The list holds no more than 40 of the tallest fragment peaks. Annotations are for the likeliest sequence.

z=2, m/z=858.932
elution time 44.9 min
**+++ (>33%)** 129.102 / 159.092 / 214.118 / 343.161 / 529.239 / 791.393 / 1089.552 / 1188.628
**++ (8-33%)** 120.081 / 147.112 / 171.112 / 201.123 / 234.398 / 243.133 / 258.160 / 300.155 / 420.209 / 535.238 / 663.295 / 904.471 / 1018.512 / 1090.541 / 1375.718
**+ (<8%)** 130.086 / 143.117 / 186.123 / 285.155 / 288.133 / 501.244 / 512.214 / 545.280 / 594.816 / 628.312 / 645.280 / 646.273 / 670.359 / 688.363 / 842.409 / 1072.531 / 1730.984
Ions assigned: y1 at 147.112, y4 at 420.209, y5 at 535.238, y6 at 663.295, y7 at 791.393, y8 at 904.471, y9 at 1018.512, y10 at 1089.552, y10²⁺ at 545.280, y11 at 1188.628, y11²⁺ at 594.816, b2 at 214.118, b3 at 343.161, b4 at 529.239, b5 at 628.312, y1-H2O at 129.102, y1-NH3 at 130.086, y6-H2O at 645.280, y6-NH3 at 646.273, y9-NH3²⁺ at 501.244, y10-NH3 at 1072.531, a2 at 186.123, int. VA-CO at 143.117, int. VA at 171.112, int. LE at 243.133, int. VAN at 285.155, W immonium at 159.092
Best candidate: [+43.0058]-GLEWVANIKQDGSEK
Probability: 0.99
Modifications: carbamylation on the N-terminus
Theoretical neutral mass: 1715.8479 Da
Organism: Homo sapiens
Stretches of unproven order: G1-L2, G12-E14

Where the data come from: The analysed material came from Homo sapiens. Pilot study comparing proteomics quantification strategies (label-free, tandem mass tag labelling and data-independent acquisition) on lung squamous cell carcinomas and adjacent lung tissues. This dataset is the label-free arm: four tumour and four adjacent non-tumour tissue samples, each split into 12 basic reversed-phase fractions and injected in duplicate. Recorded for this sample: material: lung tissue; clinical group: lung squamous cell carcinoma tumor; method: label-free LC-MS/MS, Q Exactive, basic reversed-phase fractionation; fraction: bRPLC fraction 09. The protease here was trypsin. Fragmentation: HCD.